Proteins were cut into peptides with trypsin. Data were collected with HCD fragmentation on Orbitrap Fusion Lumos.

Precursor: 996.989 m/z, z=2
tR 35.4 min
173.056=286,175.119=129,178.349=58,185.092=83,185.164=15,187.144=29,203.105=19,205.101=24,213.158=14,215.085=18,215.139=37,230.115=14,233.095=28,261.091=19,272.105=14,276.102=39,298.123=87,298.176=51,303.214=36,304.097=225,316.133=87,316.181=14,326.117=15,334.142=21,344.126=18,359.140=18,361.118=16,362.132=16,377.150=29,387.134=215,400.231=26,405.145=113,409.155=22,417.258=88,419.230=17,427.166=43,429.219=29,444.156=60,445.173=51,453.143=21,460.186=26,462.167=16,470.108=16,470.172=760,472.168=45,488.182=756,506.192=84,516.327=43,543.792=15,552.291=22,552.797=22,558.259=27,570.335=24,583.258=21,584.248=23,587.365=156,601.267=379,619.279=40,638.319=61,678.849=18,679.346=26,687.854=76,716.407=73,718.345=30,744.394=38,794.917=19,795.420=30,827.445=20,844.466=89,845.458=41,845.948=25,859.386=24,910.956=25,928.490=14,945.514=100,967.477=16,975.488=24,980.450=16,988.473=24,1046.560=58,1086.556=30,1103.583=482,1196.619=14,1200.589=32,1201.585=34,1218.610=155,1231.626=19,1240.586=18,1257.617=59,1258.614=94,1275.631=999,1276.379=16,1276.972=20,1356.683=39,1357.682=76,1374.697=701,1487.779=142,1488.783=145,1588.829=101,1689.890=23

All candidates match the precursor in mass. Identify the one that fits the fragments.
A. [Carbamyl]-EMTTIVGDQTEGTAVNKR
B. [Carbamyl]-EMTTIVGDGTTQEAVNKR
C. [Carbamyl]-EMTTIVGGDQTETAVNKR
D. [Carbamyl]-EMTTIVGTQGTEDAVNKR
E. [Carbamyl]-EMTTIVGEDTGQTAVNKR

The answer is B. Series b and y, matched ions: 25 for A, 28 for B, 24 for C, 23 for D and 23 for E.

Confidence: 90%
Annotation: 1275.631 [y12+]; 488.182 [b4-H2O+]; 1374.697 [y13+]; 1103.583 [y10+]; 601.267 [b5-H2O+]; 173.056 [b1+]; 304.097 [b2+]; 387.134 [b3-H2O+]; 587.365 [y5+]; 1218.610 [y11+]; 1488.783 [y14+ M+1]; 1487.779 [y14+]; 175.119 [y1+]; 405.145 [b3+]; 1588.829 [y15+]; 945.514 [y8+]; 1258.614 [y12-NH3+]; 844.466 [y7+]; 417.258 [y3+]; 316.133 [MTT-H2O internal]; 506.192 [b4+]; 185.092 [TT-H2O internal]; 1357.682 [y13-NH3+]; 687.854 [y13++]; 716.407 [y6+]; 638.319 [y12++]; 1257.617 [y12-H2O+]; 1046.560 [y9+]; 516.327 [y4+]; 619.279 [b5+]; 276.102 [a2+]; 1356.683 [y13-H2O+]; 744.394 [y14++]; 215.139 [TI internal]; 303.214 [y2+]; 1201.585 [y11-NH3+]; 1200.589 [y11-H2O+]; 795.420 [y15++ M+1]; 718.345 [b6+]; 1086.556 [y10-NH3+]; 377.150 [a3+]; 187.144 [TI-CO internal]; 233.095 [MT internal]; 400.231 [y3-NH3+]; 679.346 [y13-NH3++]; 910.956 [y17++]; 988.473 [precursor-NH3++]; 570.335 [y5-NH3+]; 205.101 [MT-CO internal]; 1689.890 [y16+]; 552.797 [y10++ M+1]; 552.291 [y10++]; 334.142 [MTT internal]; 827.445 [y7-NH3+]; 203.105 [TT internal]; 794.917 [y15++]; 215.085 [MT-H2O internal]; 678.849 [y13-H2O++]; 185.164 [IV-CO internal]; 230.115 [TQ internal]; 928.490 [y8-NH3+]; 213.158 [IV internal]